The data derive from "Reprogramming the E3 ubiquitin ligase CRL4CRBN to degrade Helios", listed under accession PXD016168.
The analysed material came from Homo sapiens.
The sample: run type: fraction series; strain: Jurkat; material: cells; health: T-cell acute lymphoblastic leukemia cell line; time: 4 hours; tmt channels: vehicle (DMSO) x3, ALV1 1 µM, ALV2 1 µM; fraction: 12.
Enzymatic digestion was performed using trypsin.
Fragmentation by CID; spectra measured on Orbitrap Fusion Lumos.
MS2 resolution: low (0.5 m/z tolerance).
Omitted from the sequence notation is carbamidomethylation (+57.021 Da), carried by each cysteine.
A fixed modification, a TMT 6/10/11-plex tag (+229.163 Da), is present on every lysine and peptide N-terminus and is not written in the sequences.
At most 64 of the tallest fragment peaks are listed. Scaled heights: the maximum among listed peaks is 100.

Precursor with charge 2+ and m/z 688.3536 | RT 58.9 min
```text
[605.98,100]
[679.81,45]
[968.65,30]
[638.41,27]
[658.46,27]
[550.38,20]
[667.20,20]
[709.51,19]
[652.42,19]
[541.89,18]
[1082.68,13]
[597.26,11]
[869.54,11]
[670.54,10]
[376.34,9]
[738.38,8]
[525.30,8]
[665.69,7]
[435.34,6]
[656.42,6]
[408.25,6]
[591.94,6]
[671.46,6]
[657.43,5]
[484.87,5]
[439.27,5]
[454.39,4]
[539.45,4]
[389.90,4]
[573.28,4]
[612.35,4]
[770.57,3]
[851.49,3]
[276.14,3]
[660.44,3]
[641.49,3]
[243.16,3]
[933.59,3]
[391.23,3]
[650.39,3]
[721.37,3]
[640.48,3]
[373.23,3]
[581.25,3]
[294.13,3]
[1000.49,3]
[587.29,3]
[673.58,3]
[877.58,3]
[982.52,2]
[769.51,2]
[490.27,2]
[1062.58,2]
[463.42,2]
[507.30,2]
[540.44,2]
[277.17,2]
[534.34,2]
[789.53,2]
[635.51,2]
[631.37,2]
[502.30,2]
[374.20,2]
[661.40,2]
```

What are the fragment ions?
- 276.14: y2-H2O
- 294.13: y2
- 391.23: y3-NH3
- 408.25: y3
- 454.39: b2
- 490.27: y4-NH3
- 525.30: b3
- 541.89: b8(2+)
- 605.98: b9(2+)
- 638.41: b4
- 650.39: y5-NH3
- 667.20: y5
- 679.81: p-H2O(2+)
- 709.51: b5
- 721.37: y6-NH3
- 738.38: y6
- 869.54: b6
- 968.65: b7
- 1082.68: b8

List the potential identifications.
1. SHAIACVNQF (99%)

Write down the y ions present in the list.
y2, y3, y5 and y6.